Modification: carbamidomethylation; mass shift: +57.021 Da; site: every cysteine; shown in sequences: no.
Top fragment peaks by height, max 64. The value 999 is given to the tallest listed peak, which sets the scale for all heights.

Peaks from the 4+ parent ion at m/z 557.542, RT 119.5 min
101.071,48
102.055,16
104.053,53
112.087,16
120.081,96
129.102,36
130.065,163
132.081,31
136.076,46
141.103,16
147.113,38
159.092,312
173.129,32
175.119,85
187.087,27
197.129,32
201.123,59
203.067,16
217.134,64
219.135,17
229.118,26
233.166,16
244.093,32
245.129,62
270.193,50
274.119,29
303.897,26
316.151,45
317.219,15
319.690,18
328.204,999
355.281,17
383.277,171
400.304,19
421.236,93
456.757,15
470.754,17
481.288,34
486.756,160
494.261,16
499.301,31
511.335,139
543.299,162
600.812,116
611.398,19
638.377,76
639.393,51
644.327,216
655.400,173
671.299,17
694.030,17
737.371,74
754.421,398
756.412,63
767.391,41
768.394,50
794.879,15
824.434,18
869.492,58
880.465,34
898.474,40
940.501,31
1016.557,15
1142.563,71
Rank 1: RILQQDWSDLMADPAGVRR [99%]
Modified residues: none | Calculated mass: 2226.1328 Da | Bond coverage: 12 of 18
Fragment assignments: y6^2 328.204 | b6 754.421 | Imm-W 159.092 | y12^2 644.327 | y6 655.400 | b3 383.277 | y10^2 543.299 | y9^2 486.756 | b4 511.335 | y11^2 600.812 | y8^2 421.236 | y1 175.119 | y6-NH3 638.377 | y13^2 737.371 | b9 1142.563 | DL-CO internal 201.123 | Imm-M 104.053 | b5 639.393 | b2 270.193 | Imm-Q 101.071 | SDL internal 316.151 | PAGVR internal 481.288 | QD internal 244.093 | b7 940.501 | WS internal 274.119 | DL internal 229.118 | a5 611.398 | y8-NH3 824.434 | y6-NH3^2 319.690 | a3 355.281 | b7^2 470.754 | Imm-R-NH3 112.087 | SD internal 203.067 | y14^2 794.879

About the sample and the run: The sample was sourced from Homo sapiens. Experimental condition: material: stimulated saliva; extract: LysC and trypsin digest; method: nano-LC C18 reversed phase, Q Exactive HF, top12 DDA HCD. Protease: trypsin. MS/MS fragmentation: HCD.